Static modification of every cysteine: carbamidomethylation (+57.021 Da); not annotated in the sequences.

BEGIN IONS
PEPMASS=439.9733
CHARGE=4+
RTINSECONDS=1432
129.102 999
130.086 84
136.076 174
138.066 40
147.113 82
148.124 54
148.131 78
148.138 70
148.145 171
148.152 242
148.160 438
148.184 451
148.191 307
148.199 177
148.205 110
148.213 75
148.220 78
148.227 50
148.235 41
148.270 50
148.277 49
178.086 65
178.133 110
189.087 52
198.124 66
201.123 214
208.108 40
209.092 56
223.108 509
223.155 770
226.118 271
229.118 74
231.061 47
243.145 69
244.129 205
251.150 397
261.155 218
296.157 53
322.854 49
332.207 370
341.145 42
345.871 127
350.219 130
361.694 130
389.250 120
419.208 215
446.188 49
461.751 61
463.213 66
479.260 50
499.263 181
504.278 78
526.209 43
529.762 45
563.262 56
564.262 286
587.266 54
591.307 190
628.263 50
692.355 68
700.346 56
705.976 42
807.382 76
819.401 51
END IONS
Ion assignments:
| m/z | ion |
|---|---|
| 147.113 | y1 |
| 261.155 | y2 |
| 389.250 | y3 |
| 504.278 | y4 |
| 591.307 | y5 |
| 296.157 | y5²⁺ |
| 692.355 | y6 |
| 807.382 | y7 |
| 251.150 | b2 |
| 350.219 | b3 |
| 479.260 | b4 |
| 361.694 | b6²⁺ |
| 419.208 | b7²⁺ |
| 129.102 | y1-H2O |
| 130.086 | y1-NH3 |
| 243.145 | y2-H2O |
| 244.129 | y2-NH3 |
| 332.207 | b3-H2O |
| 819.401 | b7-H2O |
| 223.155 | a2 |
Match: HIVEKDDLDTSDKNK (secure, 99%)
Calculated mass: 1755.8639 Da | Precursor error: +0.1 ppm | Share of listed intensity explained: 45% | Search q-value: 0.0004 | Precursor neutral mass: 1755.864 Da | Stretches of unproven order: H1-I2, K5-D6

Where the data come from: Protease used: trypsin. The mass spectrometer was Orbitrap Fusion.